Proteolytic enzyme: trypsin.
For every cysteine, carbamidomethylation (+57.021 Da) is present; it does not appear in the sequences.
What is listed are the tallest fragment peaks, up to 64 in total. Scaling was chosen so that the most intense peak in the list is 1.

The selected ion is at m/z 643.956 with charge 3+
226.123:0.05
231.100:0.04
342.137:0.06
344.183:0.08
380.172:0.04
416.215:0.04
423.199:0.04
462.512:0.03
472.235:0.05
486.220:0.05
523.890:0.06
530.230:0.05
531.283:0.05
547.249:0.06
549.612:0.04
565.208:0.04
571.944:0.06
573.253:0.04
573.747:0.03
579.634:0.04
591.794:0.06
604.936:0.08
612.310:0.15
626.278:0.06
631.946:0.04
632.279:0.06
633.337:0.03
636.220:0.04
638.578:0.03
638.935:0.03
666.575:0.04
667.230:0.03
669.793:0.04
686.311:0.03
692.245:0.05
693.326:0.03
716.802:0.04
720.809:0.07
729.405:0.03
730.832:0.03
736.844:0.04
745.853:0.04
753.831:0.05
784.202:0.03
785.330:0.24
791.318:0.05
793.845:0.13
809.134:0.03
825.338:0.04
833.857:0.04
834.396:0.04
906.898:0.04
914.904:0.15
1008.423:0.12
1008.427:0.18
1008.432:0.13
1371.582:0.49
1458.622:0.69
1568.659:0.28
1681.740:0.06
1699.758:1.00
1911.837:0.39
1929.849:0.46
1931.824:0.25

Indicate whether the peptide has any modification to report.
Yes, the peptide carries phosphorylation on Y14.

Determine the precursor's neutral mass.
Applying (m/z − 1.00728) × 3 yields 1928.846 Da.

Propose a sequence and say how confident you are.
TELQSPEHPLDQHY[Phospho]R, 0.99

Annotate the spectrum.
342.137 (y4++); 1008.432 (y7+); 573.253 (y8++); 1371.582 (y10+); 1458.622 (y11+); 793.845 (y12++); 1699.758 (y13+); 914.904 (y14++); 231.100 (b2+); 344.183 (b3+); 472.235 (b4+); 720.809 (y11-H2O++); 1568.659 (y12-H2O+); 785.330 (y12-NH3++); 1681.740 (y13-H2O+); 1929.849 (parent+)

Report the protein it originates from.
Poly [ADP-ribose] polymerase 2 (PARP2, Q9UGN5), residues 349 to 363.

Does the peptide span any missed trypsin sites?
No missed sites.

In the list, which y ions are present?
y4, y7, y8, y10, y11, y12, y13 and y14.